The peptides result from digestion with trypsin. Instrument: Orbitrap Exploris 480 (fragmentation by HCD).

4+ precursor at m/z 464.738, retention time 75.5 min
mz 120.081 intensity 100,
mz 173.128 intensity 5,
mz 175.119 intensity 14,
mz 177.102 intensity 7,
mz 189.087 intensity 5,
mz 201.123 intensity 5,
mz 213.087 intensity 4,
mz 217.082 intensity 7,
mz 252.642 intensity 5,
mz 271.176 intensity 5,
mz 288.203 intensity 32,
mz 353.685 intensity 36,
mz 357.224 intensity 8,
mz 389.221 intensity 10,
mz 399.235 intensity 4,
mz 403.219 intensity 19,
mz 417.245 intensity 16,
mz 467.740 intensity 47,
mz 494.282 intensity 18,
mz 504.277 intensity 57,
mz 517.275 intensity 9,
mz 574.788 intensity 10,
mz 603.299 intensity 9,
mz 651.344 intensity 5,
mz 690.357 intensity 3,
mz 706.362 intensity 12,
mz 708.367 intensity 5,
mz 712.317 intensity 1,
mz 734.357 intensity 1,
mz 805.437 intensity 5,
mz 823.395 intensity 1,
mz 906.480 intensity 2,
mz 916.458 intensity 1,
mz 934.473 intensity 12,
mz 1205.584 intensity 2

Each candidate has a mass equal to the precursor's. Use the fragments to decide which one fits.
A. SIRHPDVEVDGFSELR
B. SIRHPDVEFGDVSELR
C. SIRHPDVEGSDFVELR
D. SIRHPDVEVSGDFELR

Answer: A

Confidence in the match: confident, 99%
Ion assignments:
y1: 175.119
y2: 288.203
y3: 417.245
y4: 504.277
y4(2+): 252.642
y5: 651.344
y6: 708.367
y7: 823.395
b2: 201.123
b3: 357.224
b4: 494.282
b6: 706.362
b6(2+): 353.685
b7: 805.437
b7(2+): 403.219
b8: 934.473
b8(2+): 467.740
b9(2+): 517.275
b10(2+): 574.788
b11: 1205.584
b11(2+): 603.299
y2-17: 271.176
y3-18: 399.235
y6-18: 690.357
b8-18: 916.458
a2: 173.128
a8: 906.480
internal SE-28: 189.087
internal PD: 213.087
internal SE: 217.082
imm. F: 120.081